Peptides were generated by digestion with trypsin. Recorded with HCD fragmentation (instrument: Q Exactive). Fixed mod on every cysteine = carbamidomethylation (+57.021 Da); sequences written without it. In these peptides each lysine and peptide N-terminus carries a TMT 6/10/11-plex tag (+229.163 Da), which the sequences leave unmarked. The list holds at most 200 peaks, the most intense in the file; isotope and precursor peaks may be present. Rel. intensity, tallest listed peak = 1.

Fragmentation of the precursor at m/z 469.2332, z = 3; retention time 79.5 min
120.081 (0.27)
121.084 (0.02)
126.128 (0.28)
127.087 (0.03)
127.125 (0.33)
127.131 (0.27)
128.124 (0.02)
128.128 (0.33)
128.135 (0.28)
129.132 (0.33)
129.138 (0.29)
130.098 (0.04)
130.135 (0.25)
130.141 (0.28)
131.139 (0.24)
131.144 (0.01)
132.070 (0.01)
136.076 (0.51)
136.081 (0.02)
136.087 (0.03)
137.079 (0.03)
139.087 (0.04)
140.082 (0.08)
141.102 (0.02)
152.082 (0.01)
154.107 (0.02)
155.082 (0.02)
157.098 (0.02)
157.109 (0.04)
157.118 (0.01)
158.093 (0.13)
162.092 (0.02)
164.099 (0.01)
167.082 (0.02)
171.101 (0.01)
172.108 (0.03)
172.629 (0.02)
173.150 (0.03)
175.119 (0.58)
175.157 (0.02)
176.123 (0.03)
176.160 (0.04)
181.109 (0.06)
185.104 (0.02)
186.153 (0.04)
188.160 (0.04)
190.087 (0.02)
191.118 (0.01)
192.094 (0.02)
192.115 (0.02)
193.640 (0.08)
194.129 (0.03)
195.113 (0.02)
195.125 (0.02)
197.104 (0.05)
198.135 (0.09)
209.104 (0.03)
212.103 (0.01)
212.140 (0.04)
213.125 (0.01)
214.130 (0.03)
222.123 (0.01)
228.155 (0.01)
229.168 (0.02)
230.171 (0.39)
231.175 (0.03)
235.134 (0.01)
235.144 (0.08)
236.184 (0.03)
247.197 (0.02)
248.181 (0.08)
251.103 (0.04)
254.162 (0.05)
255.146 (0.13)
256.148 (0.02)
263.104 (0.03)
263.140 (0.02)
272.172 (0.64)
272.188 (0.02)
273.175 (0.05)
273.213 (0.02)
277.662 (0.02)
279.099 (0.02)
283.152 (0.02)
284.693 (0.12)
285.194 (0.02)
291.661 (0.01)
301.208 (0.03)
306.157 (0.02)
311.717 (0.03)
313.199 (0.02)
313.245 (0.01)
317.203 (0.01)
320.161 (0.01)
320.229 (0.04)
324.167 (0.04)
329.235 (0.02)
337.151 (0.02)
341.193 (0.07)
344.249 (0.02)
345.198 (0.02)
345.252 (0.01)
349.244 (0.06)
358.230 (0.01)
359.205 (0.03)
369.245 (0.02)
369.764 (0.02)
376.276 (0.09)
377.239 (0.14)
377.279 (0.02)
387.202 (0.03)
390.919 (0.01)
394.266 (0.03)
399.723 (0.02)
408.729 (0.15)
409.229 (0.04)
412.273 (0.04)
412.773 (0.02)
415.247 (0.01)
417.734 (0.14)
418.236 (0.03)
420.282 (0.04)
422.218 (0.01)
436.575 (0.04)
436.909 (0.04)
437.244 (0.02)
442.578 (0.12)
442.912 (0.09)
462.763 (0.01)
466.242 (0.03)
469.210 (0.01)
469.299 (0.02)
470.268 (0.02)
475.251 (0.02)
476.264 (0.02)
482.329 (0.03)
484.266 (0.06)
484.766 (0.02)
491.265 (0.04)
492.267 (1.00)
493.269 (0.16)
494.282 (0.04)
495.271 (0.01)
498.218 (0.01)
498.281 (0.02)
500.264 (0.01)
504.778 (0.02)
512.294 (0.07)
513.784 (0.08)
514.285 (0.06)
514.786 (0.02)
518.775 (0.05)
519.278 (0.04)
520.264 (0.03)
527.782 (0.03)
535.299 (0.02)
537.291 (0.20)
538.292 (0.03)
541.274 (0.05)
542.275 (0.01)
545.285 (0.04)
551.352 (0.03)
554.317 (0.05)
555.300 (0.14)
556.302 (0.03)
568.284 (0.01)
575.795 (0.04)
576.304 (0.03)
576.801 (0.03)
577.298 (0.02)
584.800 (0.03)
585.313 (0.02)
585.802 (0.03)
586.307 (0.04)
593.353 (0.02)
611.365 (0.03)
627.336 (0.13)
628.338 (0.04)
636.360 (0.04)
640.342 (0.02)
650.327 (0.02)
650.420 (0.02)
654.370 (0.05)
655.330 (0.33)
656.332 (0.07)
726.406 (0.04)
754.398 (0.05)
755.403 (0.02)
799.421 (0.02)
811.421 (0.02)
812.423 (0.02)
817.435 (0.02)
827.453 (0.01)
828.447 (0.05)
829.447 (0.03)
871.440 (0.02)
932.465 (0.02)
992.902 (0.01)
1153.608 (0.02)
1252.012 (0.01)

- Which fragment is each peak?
  - y1, 175.119
- y2, 272.172
- b1, 377.239
- b2, 492.267
- b3, 655.330
- b4, 754.398
- b5, 811.421
- b6^2+, 484.266
- y1-H2O, 157.109
- y1-NH3, 158.093
- y2-H2O, 254.162
- y2-NH3, 255.146
- y3-H3PO4, 341.193
- y3-H3PO4^2+, 171.101
- y5-H3PO4, 554.317
- y5-H3PO4^2+, 277.662
- y7-H3PO4^2+, 408.729
- y8-H3PO4^2+, 466.242
- b7-H3PO4^2+, 518.775
- a1, 349.244
- a3, 627.336
- a4, 726.406
- p-H3PO4^3+, 436.575
- int. VG, 157.098
- int. GR, 214.130
- int. YV-CO, 235.144
- int. DY-CO, 251.103
- int. YV, 263.140
- int. DY, 279.099
- int. VGR, 313.199
- int. YVG, 320.161
- int. YVGR, 476.264
- imm. F, 120.081
- imm. Y, 136.076
- tag ion, 230.171
- reporter, 126.128
- reporter, 127.125
- reporter, 127.131
- reporter, 128.124
- reporter, 128.128
- reporter, 128.135
- reporter, 129.132
- reporter, 129.138
- reporter, 130.135
- reporter, 130.141
- reporter, 131.139
- reporter, 131.144
- imm. F iso1, 121.084
- imm. Y iso1, 137.079
- y1 iso1, 176.123
- tag ion iso1, 231.175
- y2-NH3 iso1, 256.148
- y2 iso1, 273.175
- y7-H3PO4^2+ iso1, 409.229
- p-H3PO4^3+ iso1, 436.909
- p-H3PO4^3+ iso2, 437.244
- b6^2+ iso1, 484.766
- b2 iso1, 493.269
- b7-H3PO4^2+ iso1, 519.278
- a3 iso1, 628.338
- b3 iso1, 656.332
- b4 iso1, 755.403
- b5 iso1, 812.423

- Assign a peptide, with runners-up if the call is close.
  FDYVGRS[+79.9663]PR (99%)

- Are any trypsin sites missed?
  The enzyme failed to cut after R6, giving a count of 1.

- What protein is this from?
  SLIT-ROBO Rho GTPase-activating protein 3 (Srgap3, Q812A2), residues 753 to 761.